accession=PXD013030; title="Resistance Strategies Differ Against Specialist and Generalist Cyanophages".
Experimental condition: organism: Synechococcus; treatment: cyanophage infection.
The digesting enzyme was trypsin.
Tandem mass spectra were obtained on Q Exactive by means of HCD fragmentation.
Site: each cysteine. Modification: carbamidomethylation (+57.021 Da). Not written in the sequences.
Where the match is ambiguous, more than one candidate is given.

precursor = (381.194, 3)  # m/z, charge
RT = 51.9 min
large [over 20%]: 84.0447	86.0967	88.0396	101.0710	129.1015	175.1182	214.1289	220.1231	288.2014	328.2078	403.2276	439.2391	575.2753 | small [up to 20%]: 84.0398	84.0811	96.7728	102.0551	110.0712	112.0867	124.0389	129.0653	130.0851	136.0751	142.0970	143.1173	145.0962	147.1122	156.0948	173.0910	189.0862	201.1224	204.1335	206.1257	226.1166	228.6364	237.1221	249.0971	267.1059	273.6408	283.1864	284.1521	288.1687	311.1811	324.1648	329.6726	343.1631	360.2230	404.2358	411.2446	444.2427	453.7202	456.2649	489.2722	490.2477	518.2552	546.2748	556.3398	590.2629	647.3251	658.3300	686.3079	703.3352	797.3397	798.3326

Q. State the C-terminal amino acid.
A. R = arginine.

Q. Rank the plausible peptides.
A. RGPQQGDDLR
Certainty: very strong, 99%

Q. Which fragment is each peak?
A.
| m/z | ion |
|---|---|
| 175.12 | y1 |
| 288.20 | y2 |
| 403.23 | y3 |
| 518.26 | y4 |
| 575.28 | y5 |
| 703.34 | y6 |
| 214.13 | b2 |
| 311.18 | b3 |
| 156.09 | b3 2+ |
| 439.24 | b4 |
| 220.12 | b4 2+ |
| 284.15 | b5 2+ |
| 686.31 | y6-NH3 |
| 343.16 | y6-H2O 2+ |
| 283.19 | a3 |
| 411.24 | a4 |
| 226.12 | internal PQ |
| 84.04 | Imm-Q-NH3 |
| 86.10 | Imm-L/I |
| 88.04 | Imm-D |
| 101.07 | Imm-Q |
| 112.09 | Imm-R-NH3 |

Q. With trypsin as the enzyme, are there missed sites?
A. 1 skipped, after R1.

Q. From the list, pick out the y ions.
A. y1, y2, y3, y4, y5 and y6.

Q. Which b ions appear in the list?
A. b2, b3, b4 and b5.

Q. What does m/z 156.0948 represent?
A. At m/z 156.0948 the ion is b3 2+, which denotes the first 3 residues (RGP), charge 2+.